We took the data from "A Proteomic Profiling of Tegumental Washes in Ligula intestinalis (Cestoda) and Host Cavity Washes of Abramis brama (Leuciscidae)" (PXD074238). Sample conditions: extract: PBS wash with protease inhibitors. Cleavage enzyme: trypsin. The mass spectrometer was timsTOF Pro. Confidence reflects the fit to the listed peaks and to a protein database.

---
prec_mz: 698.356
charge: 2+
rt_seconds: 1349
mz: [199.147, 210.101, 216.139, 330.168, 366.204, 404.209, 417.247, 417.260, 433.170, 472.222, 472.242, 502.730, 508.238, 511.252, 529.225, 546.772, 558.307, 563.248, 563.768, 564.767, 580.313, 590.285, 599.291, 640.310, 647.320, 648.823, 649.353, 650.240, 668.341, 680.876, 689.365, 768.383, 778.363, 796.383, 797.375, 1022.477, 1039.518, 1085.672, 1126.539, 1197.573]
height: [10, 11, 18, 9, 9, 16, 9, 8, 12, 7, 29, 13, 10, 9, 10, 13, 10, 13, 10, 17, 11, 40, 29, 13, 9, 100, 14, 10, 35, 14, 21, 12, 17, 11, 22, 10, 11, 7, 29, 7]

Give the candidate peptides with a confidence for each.
VVASDKESYELR
Match probability: 99%
Close rivals: none close

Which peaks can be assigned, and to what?
y11++ 648.823 | y10-H2O++ 590.285 | b5 472.242 | y9 1126.539 | y10++ 599.291 | precursor-H2O++ 689.365 | y6-H2O 778.363 | y11-NH3++ 640.310 | y4 580.313 | y8 1039.518 | y6 796.383 | b2 199.147 | int(KESY) 508.238 | y8-NH3 1022.477 | y9++ 563.768 | y3 417.247 | y8-H2O++ 511.252 | y10 1197.573

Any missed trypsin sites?
1 found, after K6.

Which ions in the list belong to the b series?
b2 and b5.